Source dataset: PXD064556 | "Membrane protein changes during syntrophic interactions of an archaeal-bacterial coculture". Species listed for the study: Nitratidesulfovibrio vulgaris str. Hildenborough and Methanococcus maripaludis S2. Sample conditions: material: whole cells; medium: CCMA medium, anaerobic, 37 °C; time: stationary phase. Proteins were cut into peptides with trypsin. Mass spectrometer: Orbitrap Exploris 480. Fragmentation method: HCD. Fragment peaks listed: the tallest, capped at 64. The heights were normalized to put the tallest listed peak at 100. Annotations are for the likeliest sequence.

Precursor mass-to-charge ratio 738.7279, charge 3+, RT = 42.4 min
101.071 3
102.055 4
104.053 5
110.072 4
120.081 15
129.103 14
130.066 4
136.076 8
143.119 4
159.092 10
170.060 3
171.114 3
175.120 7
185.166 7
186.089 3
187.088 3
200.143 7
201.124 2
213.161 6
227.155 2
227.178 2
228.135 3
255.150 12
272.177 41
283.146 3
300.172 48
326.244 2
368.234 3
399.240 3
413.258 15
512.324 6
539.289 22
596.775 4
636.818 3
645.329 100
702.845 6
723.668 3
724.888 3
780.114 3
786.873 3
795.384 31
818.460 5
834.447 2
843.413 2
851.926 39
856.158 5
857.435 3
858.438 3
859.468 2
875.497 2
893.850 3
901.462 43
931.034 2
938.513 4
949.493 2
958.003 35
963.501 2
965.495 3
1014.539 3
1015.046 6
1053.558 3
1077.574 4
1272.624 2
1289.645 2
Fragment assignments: {"y1 +R": 175.120, "y8": 875.497, "y10 +AM": 1077.574, "y10(2+)": 539.289, "y12 +PD": 1289.645, "y12(2+)": 645.329, "y13(2+) +D": 702.845, "y15(2+) +NA": 795.384, "y16(2+) +I": 851.926, "y17(2+) +V": 901.462, "y18(2+) +I": 958.003, "y19(2+) +L": 1014.539, "b2 +WL": 300.172, "b3 +I": 413.258, "b4 +V": 512.324, "y12-NH3": 1272.624, "y12-NH3(2+)": 636.818, "y15-NH3(2+)": 786.873, "y16-NH3(2+)": 843.413, "y18-NH3(2+)": 949.493, "a2": 272.177, "int IV-CO": 185.166, "int NA": 186.089, "int IV": 213.161, "int LI": 227.178, "int IN": 228.135, "int LIV": 326.244, "M immonium": 104.053, "W immonium": 159.092, "y19(2+) M+1": 1015.046}
Peptide matches:
  WLIVINADPDAMASAMALRR [0.99]
Calculated mass: 2213.1449 Da
Cleavages seen: 10 of 19
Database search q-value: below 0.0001
Protein: DHH family protein (DVU_0456, Q72EW2)
Location: 24-43
Species: Nitratidesulfovibrio vulgaris
Order not shown by the fragments: N6-A7, P9-D10, A11-M12, A13-R19